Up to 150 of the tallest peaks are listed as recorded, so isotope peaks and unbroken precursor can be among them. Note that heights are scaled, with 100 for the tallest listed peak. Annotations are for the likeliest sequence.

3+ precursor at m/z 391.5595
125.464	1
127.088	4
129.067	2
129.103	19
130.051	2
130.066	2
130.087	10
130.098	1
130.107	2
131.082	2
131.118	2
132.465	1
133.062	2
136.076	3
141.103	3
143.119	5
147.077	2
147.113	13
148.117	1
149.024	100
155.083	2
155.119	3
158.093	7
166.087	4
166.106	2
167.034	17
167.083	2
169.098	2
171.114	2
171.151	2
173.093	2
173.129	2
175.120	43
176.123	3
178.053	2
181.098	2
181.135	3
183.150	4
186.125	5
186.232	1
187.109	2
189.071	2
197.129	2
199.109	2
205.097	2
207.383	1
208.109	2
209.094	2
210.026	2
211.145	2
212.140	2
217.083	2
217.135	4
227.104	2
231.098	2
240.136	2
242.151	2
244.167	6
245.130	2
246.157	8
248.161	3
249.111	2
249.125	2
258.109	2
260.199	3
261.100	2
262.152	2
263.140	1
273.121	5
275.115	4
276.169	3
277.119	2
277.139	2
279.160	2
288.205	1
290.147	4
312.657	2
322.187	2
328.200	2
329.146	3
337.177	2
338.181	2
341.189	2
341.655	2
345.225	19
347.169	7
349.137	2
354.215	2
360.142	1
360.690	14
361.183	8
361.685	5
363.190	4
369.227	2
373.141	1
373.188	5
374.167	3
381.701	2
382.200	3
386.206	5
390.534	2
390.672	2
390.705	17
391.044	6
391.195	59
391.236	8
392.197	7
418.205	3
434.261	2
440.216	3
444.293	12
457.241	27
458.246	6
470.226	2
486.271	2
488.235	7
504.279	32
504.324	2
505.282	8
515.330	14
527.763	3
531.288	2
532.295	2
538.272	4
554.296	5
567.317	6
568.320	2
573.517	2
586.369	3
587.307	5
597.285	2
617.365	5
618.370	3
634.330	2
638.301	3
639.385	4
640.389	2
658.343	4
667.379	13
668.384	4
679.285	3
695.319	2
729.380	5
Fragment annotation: y1-NH3+ = 158.093; y1+ = 175.120; y1+ isotope = 176.123; b2-H2O+ = 212.140; internal-VAA = 242.151; y2+ = 246.157; y3-NH3+ = 328.200; y3+ = 345.225; internal-TEE = 360.142; y4+ = 444.293; b4-H2O+ = 470.226; b4+ = 488.235; y5+ = 515.330; y6+ = 586.369; b5+ = 587.307; b6+ = 658.343; b7+ = 729.380
Shortlist: {"KTEEVAAVVAR": 0.99}
Molecular formula: C50H89N15O17; Calculated mass: 1171.6561 Da; Matched intensity: 18%; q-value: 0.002; From protein: AB hydrolase-1 domain-containing protein (CHLRE_06g278263v5, A0A2K3DPA7); Protein positions: 405-415; Order not fixed by the main ion series: K1-E4

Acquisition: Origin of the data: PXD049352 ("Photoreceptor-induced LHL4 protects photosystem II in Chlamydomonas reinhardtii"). Species of origin: Chlamydomonas reinhardtii. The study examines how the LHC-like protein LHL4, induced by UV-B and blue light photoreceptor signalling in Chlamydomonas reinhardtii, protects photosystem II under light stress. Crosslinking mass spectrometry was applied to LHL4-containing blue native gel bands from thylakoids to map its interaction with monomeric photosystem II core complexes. Proteolysis: trypsin. Source instrument: Orbitrap Exploris 480.